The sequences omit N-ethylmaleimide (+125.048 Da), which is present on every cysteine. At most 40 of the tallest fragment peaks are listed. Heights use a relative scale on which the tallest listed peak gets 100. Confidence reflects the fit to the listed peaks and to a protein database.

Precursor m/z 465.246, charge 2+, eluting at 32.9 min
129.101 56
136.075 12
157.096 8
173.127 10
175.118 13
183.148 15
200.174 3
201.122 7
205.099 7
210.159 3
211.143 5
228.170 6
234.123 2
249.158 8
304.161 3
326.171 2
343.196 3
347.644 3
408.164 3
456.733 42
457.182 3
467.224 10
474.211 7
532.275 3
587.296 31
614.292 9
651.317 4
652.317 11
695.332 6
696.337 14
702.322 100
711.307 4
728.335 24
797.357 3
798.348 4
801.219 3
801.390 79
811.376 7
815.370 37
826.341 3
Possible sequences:
1) KVDLCAR, probability 0.99
Explained intensity: 52% | Bonds covered: 5 of 6 | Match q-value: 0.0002
Marked peaks:
y1: 175.118
y3: 474.211
y4: 587.296
y5: 702.322
y6: 801.390
b2: 228.170
b3: 343.196
y3-NH3: 457.182
b2-H2O: 210.159
b2-NH3: 211.143
b3-NH3: 326.171
a2: 200.174
parent-NH3^2: 456.733

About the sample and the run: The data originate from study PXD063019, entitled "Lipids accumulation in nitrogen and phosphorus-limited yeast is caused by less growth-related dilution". The study covers Yarrowia lipolytica and Rhodotorula toruloides. Recorded for this sample: strain: IFO0880; material: cells; method: label-free data-dependent acquisition, Orbitrap Fusion Lumos. The protease here was trypsin. Acquired with HCD fragmentation.